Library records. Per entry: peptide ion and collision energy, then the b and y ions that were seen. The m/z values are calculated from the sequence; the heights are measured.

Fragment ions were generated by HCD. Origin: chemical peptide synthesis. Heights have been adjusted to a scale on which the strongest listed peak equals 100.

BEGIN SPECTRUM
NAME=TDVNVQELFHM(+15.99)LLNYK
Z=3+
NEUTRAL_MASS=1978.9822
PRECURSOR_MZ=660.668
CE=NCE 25
m/z | intensidade (%) | atribuição
:--- | :--- | :---
217.082 | 34 | b2+
310.176 | 2 | y2+
316.150 | 10 | b3+
424.219 | 3 | y3+
430.193 | 8 | b4+
467.744 | 2 | y7++
529.262 | 7 | b5+
537.303 | 1 | y4+
541.279 | 4 | y8++
597.821 | 6 | y9++
662.342 | 11 | y10++
726.371 | 47 | y11++
775.905 | 44 | y12++
797.423 | 2 | y6+
832.927 | 100 | y13++
882.461 | 90 | y14++
934.482 | 3 | y7+
939.975 | 18 | y15++
1081.550 | 2 | y8+
1194.634 | 1 | y9+
END SPECTRUM

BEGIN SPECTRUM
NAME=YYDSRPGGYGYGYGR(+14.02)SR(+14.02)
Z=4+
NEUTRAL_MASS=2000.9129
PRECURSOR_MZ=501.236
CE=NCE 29
m/z | intensidade (%) | atribuição
:--- | :--- | :---
327.134 | 2 | b2+
362.198 | 1 | y6++
439.883 | 2 | y12+++
472.241 | 2 | y8++
491.916 | 1 | y13+++
520.927 | 62 | y14+++
559.269 | 100 | y15+++
610.794 | 1 | y11++
613.624 | 67 | y16+++
659.320 | 10 | y12++
END SPECTRUM

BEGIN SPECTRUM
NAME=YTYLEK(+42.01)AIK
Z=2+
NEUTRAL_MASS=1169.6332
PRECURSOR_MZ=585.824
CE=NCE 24
m/z | intensidade (%) | atribuição
:--- | :--- | :---
147.113 | 11 | y1+
260.197 | 4 | y2+
265.118 | 52 | b2+
331.234 | 4 | y3+
428.182 | 8 | b3+
453.768 | 24 | y7++
501.340 | 9 | y4+
504.292 | 6 | y8++
541.266 | 3 | b4+
630.382 | 31 | y5+
670.308 | 1 | b5+
743.466 | 37 | y6+
840.414 | 1 | b6+
906.529 | 100 | y7+
911.451 | 3 | b7+
1007.577 | 20 | y8+
1024.535 | 3 | b8+
END SPECTRUM

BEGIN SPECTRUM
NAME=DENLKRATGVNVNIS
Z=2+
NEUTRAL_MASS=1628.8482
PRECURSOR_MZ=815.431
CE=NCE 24
m/z | intensidade (%) | atribuição
:--- | :--- | :---
599.812 | 9 | b11++
649.347 | 27 | b12++
706.368 | 91 | b13++
757.918 | 9 | y14++
762.910 | 100 | b14++
1084.575 | 9 | b10+
END SPECTRUM

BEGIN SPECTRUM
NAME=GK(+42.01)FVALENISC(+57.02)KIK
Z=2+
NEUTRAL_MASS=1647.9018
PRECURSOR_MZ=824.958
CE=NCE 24
m/z | intensidade (%) | atribuição
:--- | :--- | :---
147.113 | 12 | y1+
228.134 | 53 | b2+
260.197 | 5 | y2+
375.203 | 79 | b3+
388.292 | 4 | y3+
474.271 | 26 | b4+
545.308 | 27 | b5+
548.323 | 6 | y4+
588.326 | 4 | y10++
635.354 | 18 | y5+
637.860 | 25 | y11++
658.392 | 24 | b6+
711.395 | 66 | y12++
748.439 | 4 | y6+
787.435 | 13 | b7+
796.447 | 4 | y13++
862.482 | 34 | y7+
991.524 | 54 | y8+
1014.562 | 13 | b9+
1104.608 | 60 | y9+
1175.645 | 100 | y10+
1274.714 | 41 | y11+
1421.782 | 34 | y12+
1502.804 | 14 | b13+
END SPECTRUM

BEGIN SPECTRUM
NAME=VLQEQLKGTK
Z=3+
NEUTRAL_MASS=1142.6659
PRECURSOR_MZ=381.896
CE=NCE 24
m/z | intensidade (%) | atribuição
:--- | :--- | :---
147.113 | 8 | y1+
213.160 | 19 | b2+
248.160 | 1 | y2+
305.182 | 18 | y3+
402.235 | 7 | y7++
433.277 | 8 | y4+
466.264 | 72 | y8++
522.806 | 100 | y9++
546.361 | 8 | y5+
674.420 | 11 | y6+
803.462 | 24 | y7+
END SPECTRUM

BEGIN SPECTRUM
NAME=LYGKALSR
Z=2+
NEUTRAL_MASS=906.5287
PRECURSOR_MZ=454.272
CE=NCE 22
m/z | intensidade (%) | atribuição
:--- | :--- | :---
175.119 | 4 | y1+
262.151 | 5 | y2+
277.155 | 30 | b2+
287.687 | 2 | y5++
316.198 | 46 | y6++
334.176 | 5 | b3+
375.235 | 6 | y3+
397.730 | 58 | y7++
446.272 | 41 | y4+
462.271 | 6 | b4+
533.308 | 3 | b5+
574.367 | 8 | y5+
631.389 | 100 | y6+
646.392 | 2 | b6+
END SPECTRUM

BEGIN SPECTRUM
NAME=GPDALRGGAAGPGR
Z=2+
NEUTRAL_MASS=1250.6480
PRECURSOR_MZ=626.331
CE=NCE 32
m/z | intensidade (%) | atribuição
:--- | :--- | :---
155.081 | 5 | b2+
175.119 | 13 | y1+
270.108 | 7 | b3+
329.193 | 3 | y3+
341.146 | 7 | b4+
386.215 | 4 | y4+
491.781 | 100 | y11++
528.289 | 4 | y6+
549.294 | 15 | y12++
585.310 | 7 | y7+
610.331 | 7 | b6+
642.332 | 29 | y8+
795.411 | 5 | b9+
866.448 | 14 | b10+
923.469 | 19 | b11+
1077.544 | 7 | b13+
END SPECTRUM

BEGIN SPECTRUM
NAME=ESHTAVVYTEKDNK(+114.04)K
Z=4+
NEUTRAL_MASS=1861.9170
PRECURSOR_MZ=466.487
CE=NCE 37
m/z | intensidade (%) | atribuição
:--- | :--- | :---
147.113 | 15 | y1+
263.616 | 4 | b5++
313.151 | 6 | b6++
354.141 | 30 | b3+
373.711 | 23 | y5++
389.251 | 38 | y2+
438.233 | 11 | y6++
455.188 | 40 | b4+
488.757 | 62 | y7++
503.294 | 42 | y3+
526.226 | 100 | b5+
570.288 | 48 | y8++
618.321 | 62 | y4+
619.822 | 7 | y9++
625.294 | 95 | b6+
724.362 | 14 | b7+
746.416 | 63 | y5+
875.458 | 28 | y6+
976.506 | 23 | y7+
1139.569 | 4 | y8+
END SPECTRUM

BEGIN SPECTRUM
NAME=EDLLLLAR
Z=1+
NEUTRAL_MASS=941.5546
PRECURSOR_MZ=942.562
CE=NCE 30
m/z | intensidade (%) | atribuição
:--- | :--- | :---
175.119 | 30 | y1+
245.077 | 5 | b2+
246.156 | 4 | y2+
358.161 | 22 | b3+
359.240 | 6 | y3+
471.245 | 25 | b4+
472.324 | 3 | y4+
584.329 | 23 | b5+
698.492 | 100 | y6+
813.519 | 8 | y7+
END SPECTRUM

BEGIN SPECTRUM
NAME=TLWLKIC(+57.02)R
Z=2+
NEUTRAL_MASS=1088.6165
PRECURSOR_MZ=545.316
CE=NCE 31
m/z | intensidade (%) | atribuição
:--- | :--- | :---
175.119 | 6 | y1+
215.139 | 21 | b2+
288.668 | 4 | y4++
335.150 | 7 | y2+
345.210 | 3 | y5++
401.218 | 22 | b3+
438.250 | 100 | y6++
448.234 | 28 | y3+
494.792 | 17 | y7++
514.302 | 4 | b4+
576.329 | 62 | y4+
689.413 | 63 | y5+
875.492 | 66 | y6+
END SPECTRUM